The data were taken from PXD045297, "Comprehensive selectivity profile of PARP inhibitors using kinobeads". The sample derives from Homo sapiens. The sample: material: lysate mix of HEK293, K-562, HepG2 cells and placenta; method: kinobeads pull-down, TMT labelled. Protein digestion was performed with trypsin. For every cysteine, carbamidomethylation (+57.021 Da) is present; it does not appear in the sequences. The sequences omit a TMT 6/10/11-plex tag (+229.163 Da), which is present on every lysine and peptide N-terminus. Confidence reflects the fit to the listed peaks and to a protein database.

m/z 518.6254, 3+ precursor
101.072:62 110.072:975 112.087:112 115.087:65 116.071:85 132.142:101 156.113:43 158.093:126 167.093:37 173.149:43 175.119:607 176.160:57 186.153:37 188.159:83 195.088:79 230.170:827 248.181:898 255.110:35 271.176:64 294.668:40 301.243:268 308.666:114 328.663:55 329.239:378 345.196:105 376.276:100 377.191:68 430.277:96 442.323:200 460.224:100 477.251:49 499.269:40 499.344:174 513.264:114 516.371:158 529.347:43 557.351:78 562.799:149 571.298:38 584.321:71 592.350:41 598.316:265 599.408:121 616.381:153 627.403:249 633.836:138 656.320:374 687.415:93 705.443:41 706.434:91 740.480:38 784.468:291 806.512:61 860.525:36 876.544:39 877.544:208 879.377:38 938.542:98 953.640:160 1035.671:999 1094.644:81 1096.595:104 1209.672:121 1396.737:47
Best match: DDRGPPASVAALR
Probability correct: 99%
PTMs: only the fixed ones; Elemental formula: C63[13C]4H113N20[15N]O21; Precursor mass error: +1.2 ppm; Explained intensity: 39%; Cleavages seen: 11 of 12; Neutral mass: 1552.854 Da; Residues the ladder does not order: G4-P5
Fragment ions:
- imm(R-NH3), 112.09
- y1-NH3, 158.09
- y1, 175.12
- cleaved tag, 230.17
- y2-NH3, 271.18
- b3²⁺, 308.67
- b4-NH3²⁺, 328.66
- b1, 345.20
- b5-NH3²⁺, 377.19
- y4, 430.28
- b2, 460.22
- b8²⁺, 513.26
- y5, 529.35
- b9²⁺, 562.80
- b10²⁺, 598.32
- y6, 616.38
- b11²⁺, 633.84
- b4-NH3, 656.32
- y7, 687.42
- y8, 784.47
- y10, 938.54
- y11, 1094.64
- y12, 1209.67